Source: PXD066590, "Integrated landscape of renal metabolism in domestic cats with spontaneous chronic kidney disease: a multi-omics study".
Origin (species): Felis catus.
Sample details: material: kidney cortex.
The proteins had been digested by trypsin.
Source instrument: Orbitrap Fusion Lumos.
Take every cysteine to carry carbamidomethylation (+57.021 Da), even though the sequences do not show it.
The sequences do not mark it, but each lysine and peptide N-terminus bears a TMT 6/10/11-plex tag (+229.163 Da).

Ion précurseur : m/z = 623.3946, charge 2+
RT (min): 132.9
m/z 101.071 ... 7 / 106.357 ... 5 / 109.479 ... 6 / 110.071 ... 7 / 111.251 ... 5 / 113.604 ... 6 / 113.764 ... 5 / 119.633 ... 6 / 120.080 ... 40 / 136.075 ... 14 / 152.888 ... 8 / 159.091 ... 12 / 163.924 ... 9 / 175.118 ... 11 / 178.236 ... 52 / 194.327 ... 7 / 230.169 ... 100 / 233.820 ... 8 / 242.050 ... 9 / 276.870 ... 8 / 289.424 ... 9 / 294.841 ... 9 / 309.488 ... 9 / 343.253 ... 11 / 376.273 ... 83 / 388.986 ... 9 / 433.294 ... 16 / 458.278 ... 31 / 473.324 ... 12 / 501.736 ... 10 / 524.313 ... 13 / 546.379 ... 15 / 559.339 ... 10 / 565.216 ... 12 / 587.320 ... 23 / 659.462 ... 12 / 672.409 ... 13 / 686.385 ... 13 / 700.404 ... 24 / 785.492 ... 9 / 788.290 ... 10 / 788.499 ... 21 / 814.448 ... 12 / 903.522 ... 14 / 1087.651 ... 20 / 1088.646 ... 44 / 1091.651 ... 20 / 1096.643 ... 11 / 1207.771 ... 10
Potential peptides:
  LDELLGK (0.50)
  IDELLGK (0.50)
Leucine and isoleucine cannot be told apart here.
Marked peaks (best match): 230.17 [intact tag], 376.27 [y1], 458.28 [b2], 700.40 [b4], 587.32 [b3], 788.50 [y5], 433.29 [y2], 546.38 [y3], 903.52 [y6], 672.41 [a4], 659.46 [y4], 343.25 [b1]